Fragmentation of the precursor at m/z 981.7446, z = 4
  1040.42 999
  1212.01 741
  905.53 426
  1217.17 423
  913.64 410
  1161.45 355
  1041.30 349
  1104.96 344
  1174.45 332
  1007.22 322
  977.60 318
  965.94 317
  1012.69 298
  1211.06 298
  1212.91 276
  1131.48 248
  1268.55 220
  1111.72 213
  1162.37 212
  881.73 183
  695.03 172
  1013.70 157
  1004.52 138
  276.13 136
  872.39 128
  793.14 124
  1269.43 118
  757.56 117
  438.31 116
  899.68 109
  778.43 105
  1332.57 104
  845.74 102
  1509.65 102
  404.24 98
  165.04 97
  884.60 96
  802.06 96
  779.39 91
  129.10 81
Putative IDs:
1. M(ox)QQENMKPQEQLTLEPYER(cit)DHAVVVGVYRPPPK, probability 65%
2. M(ox)QQENMKPQEQLTLEPYERDHAVVVGVYRPPPK via the M+1 peak, probability 15%
The extra dalton could be deamidation or an isotope peak.
Source protein: rRNA 2'-O-methyltransferase fibrillarin (FBL, P22087)
Organism: Homo sapiens
Identified fragments (first sequence):
129.10,y1-H2O
276.13,b2
404.24,b3
438.31,y4
695.03,b11^2
757.56,y6
778.43,b6
802.06,b13^2
905.53,b22^3
913.64,y8
977.60,parent-H2O^4
1004.52,b25^3
1007.22,y26^3
1012.69,y9
1013.70,y9 iso1
1040.42,y18^2
1104.96,y19^2
1111.72,y10
1131.48,b9 or y29^3
1161.45,y20^2
1174.45,y30^3
1212.01,y21^2
1217.17,y31^3
1268.55,y22^2
1332.57,y23^2
1509.65,y26^2

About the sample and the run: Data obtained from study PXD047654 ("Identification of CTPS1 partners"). Sampled organism(s): Homo sapiens. Sample details: strain: HEK293T; material: cells; extract: GFP-Trap immunoprecipitate, on-bead tryptic digest. Protease for the digest: trypsin. Acquisition: HCD on Orbitrap Fusion. The fragment scans are low resolution (about ±0.5 m/z).